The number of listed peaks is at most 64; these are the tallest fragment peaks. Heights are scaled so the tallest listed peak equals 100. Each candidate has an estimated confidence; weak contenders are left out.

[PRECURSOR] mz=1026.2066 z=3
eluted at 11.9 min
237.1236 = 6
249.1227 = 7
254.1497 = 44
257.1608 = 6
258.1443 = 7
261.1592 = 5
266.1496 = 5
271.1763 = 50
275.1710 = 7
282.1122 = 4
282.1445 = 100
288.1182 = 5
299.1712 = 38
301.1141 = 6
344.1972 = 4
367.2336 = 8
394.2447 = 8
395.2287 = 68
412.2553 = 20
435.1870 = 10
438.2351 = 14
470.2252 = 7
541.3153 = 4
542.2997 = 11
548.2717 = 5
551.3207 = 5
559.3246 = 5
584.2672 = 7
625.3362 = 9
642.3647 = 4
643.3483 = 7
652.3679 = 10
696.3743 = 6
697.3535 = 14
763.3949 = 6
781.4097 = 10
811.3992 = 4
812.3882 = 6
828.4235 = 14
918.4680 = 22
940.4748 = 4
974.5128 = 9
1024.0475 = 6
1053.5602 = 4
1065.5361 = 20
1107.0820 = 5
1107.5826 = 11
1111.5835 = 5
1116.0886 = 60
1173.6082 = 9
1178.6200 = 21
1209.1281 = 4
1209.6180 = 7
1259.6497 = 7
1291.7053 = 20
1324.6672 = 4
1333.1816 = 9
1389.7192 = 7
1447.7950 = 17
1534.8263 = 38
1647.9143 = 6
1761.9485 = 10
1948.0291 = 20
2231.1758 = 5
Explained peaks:
275.1710: y2 +QK
438.2351: y3 +Y
551.3207: y4 +L
652.3679: y5 +T
781.4097: y6 +E
918.4680: y7 +H
1065.5361: y8 +F
1178.6200: y9 +L
1291.7053: y10 +I
1447.7950: y12 +GV
1534.8263: y13 +S
1647.9143: y14 +I
1761.9485: y15 +N
1948.0291: y17 +GE
974.5128: y17++
1024.0475: y18++ +V
2231.1758: y20 +PS
1116.0886: y20++
1173.6082: y21++ +D
1209.1281: y22++ +A
1259.6497: y23++ +T
1333.1816: y24++ +F
1389.7192: y25++ +L
299.1712: b2 +(cam)-QL
412.2553: b3 +L
559.3246: b4 +F
257.1608: y2-H2O
258.1443: y2-NH3
763.3949: y6-H2O
1107.0820: y20-H2O++
1107.5826: y20-NH3++
1324.6672: y24-NH3++
282.1445: b2-NH3
394.2447: b3-H2O
395.2287: b3-NH3
541.3153: b4-H2O
542.2997: b4-NH3
642.3647: b5-H2O
643.3483: b5-NH3
828.4235: b7-H2O
1111.5835: b10-H2O
271.1763: a2
249.1227: int. FT
261.1592: int. LF
288.1182: int. TAD
301.1141: int. GEN
435.1870: int. FTAD
470.2252: int. PSVGE
584.2672: int. PSVGEN
Candidates, best first:
- (cam)-QLLFTADPSVGENISGVILFHETLYQK (0.30)
Neutral mass: 3075.598 Da

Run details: For digestion, trypsin was used. These spectra were measured on Q Exactive HF.